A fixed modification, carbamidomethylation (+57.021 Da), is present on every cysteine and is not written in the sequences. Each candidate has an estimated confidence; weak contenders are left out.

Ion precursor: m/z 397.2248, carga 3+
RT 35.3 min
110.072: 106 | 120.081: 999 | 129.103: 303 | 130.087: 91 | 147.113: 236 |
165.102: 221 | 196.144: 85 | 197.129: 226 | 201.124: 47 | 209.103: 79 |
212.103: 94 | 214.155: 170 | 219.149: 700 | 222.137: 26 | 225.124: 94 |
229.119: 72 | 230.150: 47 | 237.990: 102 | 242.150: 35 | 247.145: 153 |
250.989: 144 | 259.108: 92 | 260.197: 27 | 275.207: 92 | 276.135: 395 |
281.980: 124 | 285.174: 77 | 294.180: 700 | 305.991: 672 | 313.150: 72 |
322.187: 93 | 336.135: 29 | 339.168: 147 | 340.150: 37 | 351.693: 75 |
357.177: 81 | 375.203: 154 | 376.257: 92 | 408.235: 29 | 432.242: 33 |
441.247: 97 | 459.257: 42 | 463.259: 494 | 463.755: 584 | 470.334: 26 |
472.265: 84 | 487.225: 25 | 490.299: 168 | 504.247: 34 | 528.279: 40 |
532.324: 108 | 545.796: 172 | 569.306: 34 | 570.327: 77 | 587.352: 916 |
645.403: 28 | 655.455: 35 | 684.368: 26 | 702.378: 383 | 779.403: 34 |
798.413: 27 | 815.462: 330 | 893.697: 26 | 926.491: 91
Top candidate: VFQIDPNTKK, 99%
Formula: C54H88N14O16; Theoretical neutral mass: 1188.6503 Da; Precursor neutral mass: 1188.653 Da; Stretches of unproven order: none
Fragment annotation: 120.081 = immonium F, 129.103 = y1-18, 130.087 = y1-17, 147.113 = y1, 201.124 = int. ID-28, 212.103 = int. PN, 214.155 = int. QI-28, 219.149 = a2, 229.119 = int. ID, 230.150 = int. TK, 242.150 = int. QI, 247.145 = b2, 275.207 = y2, 276.135 = int. FQ, 285.174 = y5-18^2, 294.180 = y5^2, 313.150 = int. PNT, 351.693 = y6^2, 357.177 = int. QID, 375.203 = b3, 376.257 = y3, 408.235 = y7^2, 441.247 = int. PNTK, 463.259 = y8-18^2, 463.755 = y8-17^2, 472.265 = y8^2, 490.299 = y4, 504.247 = int. FQID, 545.796 = y9^2, 570.327 = y5-17, 587.352 = y5, 684.368 = y6-18, 702.378 = y6, 815.462 = y7, 926.491 = y8-17

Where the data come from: Species: Homo sapiens. Fragmentation by HCD.